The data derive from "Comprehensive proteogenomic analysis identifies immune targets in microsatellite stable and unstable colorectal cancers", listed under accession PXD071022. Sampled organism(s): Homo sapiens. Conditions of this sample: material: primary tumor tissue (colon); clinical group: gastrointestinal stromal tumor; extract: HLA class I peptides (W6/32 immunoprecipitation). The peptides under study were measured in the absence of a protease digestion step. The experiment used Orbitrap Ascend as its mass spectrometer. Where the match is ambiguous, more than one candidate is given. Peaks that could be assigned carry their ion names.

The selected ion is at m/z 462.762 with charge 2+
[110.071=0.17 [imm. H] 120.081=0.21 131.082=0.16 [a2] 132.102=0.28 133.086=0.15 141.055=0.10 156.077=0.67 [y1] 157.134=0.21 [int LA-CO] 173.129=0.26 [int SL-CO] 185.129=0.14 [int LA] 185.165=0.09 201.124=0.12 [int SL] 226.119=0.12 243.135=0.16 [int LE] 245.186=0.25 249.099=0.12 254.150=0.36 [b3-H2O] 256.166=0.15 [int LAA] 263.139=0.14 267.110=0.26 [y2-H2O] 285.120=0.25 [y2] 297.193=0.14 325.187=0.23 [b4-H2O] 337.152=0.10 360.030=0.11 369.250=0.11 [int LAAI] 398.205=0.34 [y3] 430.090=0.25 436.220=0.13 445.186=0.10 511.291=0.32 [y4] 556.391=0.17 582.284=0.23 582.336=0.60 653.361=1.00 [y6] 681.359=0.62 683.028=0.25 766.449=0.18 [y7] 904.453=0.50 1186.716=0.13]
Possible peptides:
1. ASLAAILEH (confidence 99%)
Calculated monoisotopic mass: 923.5076 Da | Explained intensity: 51% | Source protein: MORC family CW-type zinc finger protein 3 (MORC3, Q14149) | Residues: 164-172 | Protein's organism: Homo sapiens | Precursor neutral mass: 923.509 Da | Order not shown by the fragments: A1-S2